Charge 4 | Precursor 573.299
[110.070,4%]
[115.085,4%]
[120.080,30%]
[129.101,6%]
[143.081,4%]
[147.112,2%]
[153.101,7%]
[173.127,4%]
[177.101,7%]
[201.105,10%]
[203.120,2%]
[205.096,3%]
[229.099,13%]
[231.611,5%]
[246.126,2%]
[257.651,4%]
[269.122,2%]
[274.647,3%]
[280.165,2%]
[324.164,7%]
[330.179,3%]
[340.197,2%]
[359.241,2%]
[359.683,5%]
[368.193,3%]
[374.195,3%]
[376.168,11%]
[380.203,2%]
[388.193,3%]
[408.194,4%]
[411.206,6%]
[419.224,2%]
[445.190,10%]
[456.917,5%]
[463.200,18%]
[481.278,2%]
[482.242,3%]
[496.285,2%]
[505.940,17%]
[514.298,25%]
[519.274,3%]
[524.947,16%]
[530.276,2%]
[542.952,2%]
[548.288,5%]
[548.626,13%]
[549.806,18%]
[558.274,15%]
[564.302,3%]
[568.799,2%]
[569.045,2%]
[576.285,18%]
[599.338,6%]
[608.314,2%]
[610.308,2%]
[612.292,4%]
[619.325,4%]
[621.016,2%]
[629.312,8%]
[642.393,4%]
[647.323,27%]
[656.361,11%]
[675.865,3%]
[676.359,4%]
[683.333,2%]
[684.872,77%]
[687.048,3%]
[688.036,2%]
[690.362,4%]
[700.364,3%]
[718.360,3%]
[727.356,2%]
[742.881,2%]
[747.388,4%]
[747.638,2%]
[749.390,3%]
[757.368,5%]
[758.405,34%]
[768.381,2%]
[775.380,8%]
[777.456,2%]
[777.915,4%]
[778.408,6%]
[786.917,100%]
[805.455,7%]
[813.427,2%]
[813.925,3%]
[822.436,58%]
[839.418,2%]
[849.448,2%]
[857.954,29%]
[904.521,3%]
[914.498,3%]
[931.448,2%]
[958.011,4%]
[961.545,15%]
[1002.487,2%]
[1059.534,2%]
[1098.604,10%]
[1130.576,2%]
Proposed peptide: PMFSIAAGFGNVHGVYKPGNVK
Conf.: 99%
Mods: none
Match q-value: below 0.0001
Measured neutral mass: 2289.167 Da
Annotated peaks:
y15++ 786.917
y13++ 684.872
y16++ 822.436
y14++ 758.405
imm. F 120.080
y17++ 857.954
b6+ 647.323
y5+ 514.298
b4+ 463.200
y10++ 549.806
b5+ 576.285
y14+++ 505.940
y15+++ 524.947
y9+ 961.545
b5-H2O+ 558.274
y16+++ 548.626
b2+ 229.099
b3+ 376.168
y12++ 656.361
a2+ 201.105
y10+ 1098.604
b4-H2O+ 445.190
b6-H2O+ 629.312
b8+ 775.380
int. GF-CO 177.101
y7+ 805.455
y15-NH3++ 778.408
y1-H2O+ 129.101
y11++ 599.338
y13+++ 456.917
a5+ 548.288
b8-H2O+ 757.368
y13-NH3++ 676.359
a6+ 619.325
a8+ 747.388
y19++ 958.011
a7+ 690.362
int. AA 143.081
imm. H 110.070
int. AA-CO 115.085
y5++ 257.651
y6+ 642.393
b7+ 718.360
int. GF 205.096
y18++ 914.498
y16-NH3++ 813.925
y8+ 904.521
int. PGNV 368.193
y1+ 147.112
p-H2O++++ 568.799
p-NH3++++ 569.045
y17-NH3++ 849.448
y20+++ 688.036
y9++ 481.278
int. PGN 269.122

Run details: Species listed for the study: Yarrowia lipolytica and Rhodotorula toruloides. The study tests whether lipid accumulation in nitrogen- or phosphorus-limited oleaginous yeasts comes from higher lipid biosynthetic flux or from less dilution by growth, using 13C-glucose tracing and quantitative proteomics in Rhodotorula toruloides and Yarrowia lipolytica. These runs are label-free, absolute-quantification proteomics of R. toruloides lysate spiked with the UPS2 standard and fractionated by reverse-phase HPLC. Recorded for this sample: strain: IFO0880; material: cells; method: label-free data-dependent acquisition, Orbitrap Fusion Lumos. Digestion was done with trypsin. Fragmentation used: HCD.